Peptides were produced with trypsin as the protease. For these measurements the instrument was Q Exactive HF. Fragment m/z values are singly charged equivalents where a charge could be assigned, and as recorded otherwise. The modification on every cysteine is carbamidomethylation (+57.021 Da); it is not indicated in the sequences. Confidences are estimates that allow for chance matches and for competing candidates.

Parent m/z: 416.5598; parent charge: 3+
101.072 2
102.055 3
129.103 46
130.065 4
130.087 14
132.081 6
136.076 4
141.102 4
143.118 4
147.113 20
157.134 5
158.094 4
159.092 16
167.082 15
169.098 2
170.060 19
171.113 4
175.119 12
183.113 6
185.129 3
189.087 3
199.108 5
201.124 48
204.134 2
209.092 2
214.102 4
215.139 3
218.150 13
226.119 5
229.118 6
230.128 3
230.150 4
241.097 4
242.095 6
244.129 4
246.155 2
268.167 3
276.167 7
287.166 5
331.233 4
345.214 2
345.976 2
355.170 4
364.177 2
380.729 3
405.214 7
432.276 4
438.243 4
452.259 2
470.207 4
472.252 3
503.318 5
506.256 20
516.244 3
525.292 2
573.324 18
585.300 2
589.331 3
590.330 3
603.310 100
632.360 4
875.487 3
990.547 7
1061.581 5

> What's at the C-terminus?
Lysine (K)

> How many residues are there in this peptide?
11 amino acid residues.

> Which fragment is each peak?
{"y1 +K": 147.11, "y2 +A": 218.15, "y3 +I": 331.23, "y4 +T": 432.28, "y5 +A": 503.32, "y6 +E": 632.36, "y7²⁺ +K": 380.73, "y8 +D": 875.49, "y8²⁺": 438.24, "y1-H2O": 129.10, "y1-NH3": 130.09, "y2-NH3": 201.12, "b2-H2O": 242.10, "b4-H2O": 470.21, "b6-H2O²⁺": 364.18, "a1": 101.07, "immonium E": 102.06}

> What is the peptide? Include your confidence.
QMIDKEATIAK
Match confidence: 99%

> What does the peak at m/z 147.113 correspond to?
Ion: y1. m/z: 147.113. Corresponds to the last residue (K), charge 1+.